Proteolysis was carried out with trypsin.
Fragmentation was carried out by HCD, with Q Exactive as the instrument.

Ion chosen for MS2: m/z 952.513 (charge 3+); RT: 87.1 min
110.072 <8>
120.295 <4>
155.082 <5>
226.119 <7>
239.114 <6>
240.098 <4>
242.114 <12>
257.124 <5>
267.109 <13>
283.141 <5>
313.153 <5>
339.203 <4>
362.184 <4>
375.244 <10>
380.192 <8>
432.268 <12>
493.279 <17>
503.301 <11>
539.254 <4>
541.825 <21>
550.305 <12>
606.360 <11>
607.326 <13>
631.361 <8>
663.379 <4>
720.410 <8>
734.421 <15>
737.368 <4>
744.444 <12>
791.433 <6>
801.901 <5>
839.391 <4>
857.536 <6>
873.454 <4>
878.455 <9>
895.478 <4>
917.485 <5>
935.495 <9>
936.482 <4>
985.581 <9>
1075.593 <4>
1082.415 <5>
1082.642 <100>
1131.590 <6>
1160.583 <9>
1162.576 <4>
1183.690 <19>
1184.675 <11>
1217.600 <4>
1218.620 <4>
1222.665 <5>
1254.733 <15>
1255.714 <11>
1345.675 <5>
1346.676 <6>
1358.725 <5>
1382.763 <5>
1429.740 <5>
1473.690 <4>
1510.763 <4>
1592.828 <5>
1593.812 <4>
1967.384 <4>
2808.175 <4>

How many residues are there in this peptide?
It contains 30 residues.

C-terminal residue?
Arginine [R].

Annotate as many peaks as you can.
1082.642 y11, 541.825 y11++, 1183.690 y12, 493.279 b4, 1254.733 y13, 734.421 b7, 267.109 b2, 432.268 y4, 242.114 int. SGP, 744.444 y7, 606.360 b5, 503.301 y5, 375.244 y3, 1160.583 b13, 878.455 b19-H2O++, 935.495 b10, 985.581 y10, 110.072 imm. H, 380.192 b3, 631.361 y6, 226.119 int. PGA, 1346.676 b15 isotope, 239.114 a2, 857.536 y8, 791.433 b8, 1345.675 b15, 257.124 int. QQ, 155.082 int. GP, 1382.763 y14, 917.485 b10-H2O, 283.141 int. GPGA, 362.184 b3-H2O, 737.368 b16++, 339.203 int. PGAL, 539.254 int. PGAGQQ, 663.379 b6

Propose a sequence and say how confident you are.
HELLLGAGSGPGAGQQQATPGALLQAGPPR[Label:13C(6)]
Confidence: confident, 99%
Other candidates: none

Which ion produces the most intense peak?
The peak at m/z 1082.642 belongs to y11, i.e. the last 11 residues (PGALLQAGPPR), charge 1+.

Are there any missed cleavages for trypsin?
It has none.